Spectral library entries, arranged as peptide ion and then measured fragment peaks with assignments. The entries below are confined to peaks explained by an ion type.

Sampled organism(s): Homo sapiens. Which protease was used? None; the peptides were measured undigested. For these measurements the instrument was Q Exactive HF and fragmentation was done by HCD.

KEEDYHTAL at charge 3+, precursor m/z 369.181
84.046: 6 = imm. E-H2O; 84.082: 33 = imm. K-NH3; 86.098: 100 = imm. L/I
88.041: 2 = imm. D; 102.056: 5 = imm. E; 110.073: 36 = imm. H
132.103: 22 = y1; 136.077: 7 = imm. Y; 173.094: 2 = int. TA
240.136: 3 = b2-H2O; 241.120: 1 = b2-NH3; 258.147: 2 = b2
301.132: 2 = int. YH; 393.162: 3 = b6-NH3++; 401.676: 13 = b6++
443.195: 27 = b7-H2O++; 452.200: 9 = b7++; 478.715: 3 = b8-H2O++
502.220: 4 = b4; 665.284: 5 = b5
Certainty: confident, 99%

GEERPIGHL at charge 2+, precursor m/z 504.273
70.067: 15 = imm. P; 84.046: 3 = imm. E-H2O; 86.098: 36 = imm. L/I
102.056: 7 = imm. E; 110.073: 100 = imm. H; 132.103: 7 = y1
159.078: 14 = a2; 167.094: 9 = int. GH-CO; 187.073: 13 = b2
195.090: 8 = int. GH; 251.152: 4 = y2-H2O; 269.163: 16 = y2
326.185: 9 = y3; 411.239: 14 = y7++; 438.724: 27 = b8++
472.220: 7 = b4; 495.267: 8 = p-H2O++; 536.324: 6 = y5
654.363: 8 = a6; 682.359: 9 = b6; 711.384: 5 = a7
739.380: 43 = b7; 876.440: 4 = b8
Certainty: confident, 99%